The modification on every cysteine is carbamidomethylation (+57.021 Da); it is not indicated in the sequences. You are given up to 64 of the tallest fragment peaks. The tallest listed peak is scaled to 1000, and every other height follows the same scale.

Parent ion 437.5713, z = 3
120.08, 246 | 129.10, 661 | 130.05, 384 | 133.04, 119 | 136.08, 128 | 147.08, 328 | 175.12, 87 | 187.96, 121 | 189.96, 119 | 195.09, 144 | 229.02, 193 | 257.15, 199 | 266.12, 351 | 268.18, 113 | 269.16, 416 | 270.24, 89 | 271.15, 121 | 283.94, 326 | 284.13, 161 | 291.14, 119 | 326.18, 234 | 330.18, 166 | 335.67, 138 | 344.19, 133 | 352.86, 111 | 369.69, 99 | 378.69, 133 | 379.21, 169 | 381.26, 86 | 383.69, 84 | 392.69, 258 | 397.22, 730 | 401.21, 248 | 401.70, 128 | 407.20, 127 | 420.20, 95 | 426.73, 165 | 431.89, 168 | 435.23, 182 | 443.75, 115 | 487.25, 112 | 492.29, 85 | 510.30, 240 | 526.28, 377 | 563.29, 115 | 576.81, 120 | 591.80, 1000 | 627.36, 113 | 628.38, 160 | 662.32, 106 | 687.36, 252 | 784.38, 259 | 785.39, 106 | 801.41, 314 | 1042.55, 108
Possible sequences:
#1 KRLCENIAGHL [99%]
Mods: only the fixed ones | Molecular formula: C55H95N19O16S | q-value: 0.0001 | Precursor neutral mass: 1309.692 Da | Order taken from the database: R2-E5, H10-L11
Assigned peaks: 133.04 C(cam) immonium, 195.09 int. GH, 266.12 int. AGH, 268.18 b2-NH3, 269.16 y2, 271.15 b4-NH3++, 326.18 y3, 335.67 b5-NH3++, 344.19 b5++, 379.21 y4-H2O, 381.26 b3-NH3, 392.69 b6-NH3++, 397.22 y4, 401.21 b6++, 431.89 parent-NH3+++, 510.30 y5, 591.80 y10++, 687.36 b5, 784.38 b6-NH3, 801.41 b6, 1042.55 b9

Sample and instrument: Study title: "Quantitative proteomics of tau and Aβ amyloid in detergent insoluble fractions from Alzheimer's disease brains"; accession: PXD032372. The sample derives from Homo sapiens. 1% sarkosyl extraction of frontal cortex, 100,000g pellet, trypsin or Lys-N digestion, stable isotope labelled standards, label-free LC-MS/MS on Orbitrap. The sample: material: frontal cortex; clinical group: Alzheimer's disease. Digestion enzyme: Lys-N. Spectra were recorded on Orbitrap Eclipse using HCD fragmentation.